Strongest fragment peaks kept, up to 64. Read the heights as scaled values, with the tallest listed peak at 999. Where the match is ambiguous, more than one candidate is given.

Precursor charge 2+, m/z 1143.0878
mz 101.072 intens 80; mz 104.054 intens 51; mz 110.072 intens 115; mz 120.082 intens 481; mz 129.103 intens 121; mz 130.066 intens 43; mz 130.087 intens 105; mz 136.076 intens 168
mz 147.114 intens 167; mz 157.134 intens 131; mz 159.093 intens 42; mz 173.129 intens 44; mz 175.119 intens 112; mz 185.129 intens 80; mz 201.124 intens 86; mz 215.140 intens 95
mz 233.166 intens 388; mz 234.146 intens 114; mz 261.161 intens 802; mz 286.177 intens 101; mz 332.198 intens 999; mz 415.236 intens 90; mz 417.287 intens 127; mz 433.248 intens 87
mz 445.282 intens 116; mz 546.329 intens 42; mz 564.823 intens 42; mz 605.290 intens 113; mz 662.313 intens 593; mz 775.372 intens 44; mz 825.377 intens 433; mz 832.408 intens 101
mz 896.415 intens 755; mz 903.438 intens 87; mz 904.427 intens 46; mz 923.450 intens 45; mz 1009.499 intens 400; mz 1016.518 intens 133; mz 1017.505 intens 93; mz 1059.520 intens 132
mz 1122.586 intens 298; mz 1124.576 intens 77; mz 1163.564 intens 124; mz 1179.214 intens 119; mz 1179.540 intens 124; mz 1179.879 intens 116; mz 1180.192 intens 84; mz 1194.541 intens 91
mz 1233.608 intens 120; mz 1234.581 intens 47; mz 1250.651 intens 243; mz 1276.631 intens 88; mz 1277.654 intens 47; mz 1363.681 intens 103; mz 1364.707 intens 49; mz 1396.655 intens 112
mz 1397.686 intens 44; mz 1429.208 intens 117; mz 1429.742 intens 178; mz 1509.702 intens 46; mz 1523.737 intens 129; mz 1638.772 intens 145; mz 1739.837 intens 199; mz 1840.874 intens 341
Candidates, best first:
1) FLAITTDC[Carbamidomethyl]LQILAYGNQESK: low, 50%
2) FLAITTDC[Carbamidomethyl]LQLLAYGNQESK: low, 50%
Leucine and isoleucine cannot be told apart here.
Measured neutral mass: 2284.161 Da
Fragment ions under the best match: imm Q 101.072, imm F 120.082, y1-H2O 129.103, y1-NH3 130.087, imm Y 136.076, y1 147.114, int(LA-CO) 157.134, int(LA) 185.129, int(IT) 215.140, a2 233.166, y2 234.146, b2 261.161, int(AIT) 286.177, b3 332.198, a4 417.287, b4 445.282, b5 546.329, y5 605.290, y6 662.313, y7 825.377, y8 896.415, b8-H2O 904.427, y9 1009.499, b9-H2O 1017.505, y10 1122.586, y11-NH3 1233.608, y11 1250.651, y14 1638.772, y15 1739.837, y16 1840.874

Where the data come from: The sample was taken from Homo sapiens. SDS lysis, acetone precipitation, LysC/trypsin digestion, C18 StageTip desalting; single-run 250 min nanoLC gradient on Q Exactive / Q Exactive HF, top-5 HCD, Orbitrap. Conditions of this sample: material: cell line; clinical group: cervical cancer; strain: ME180C13. Digestion enzyme: trypsin. The method of fragmentation was HCD.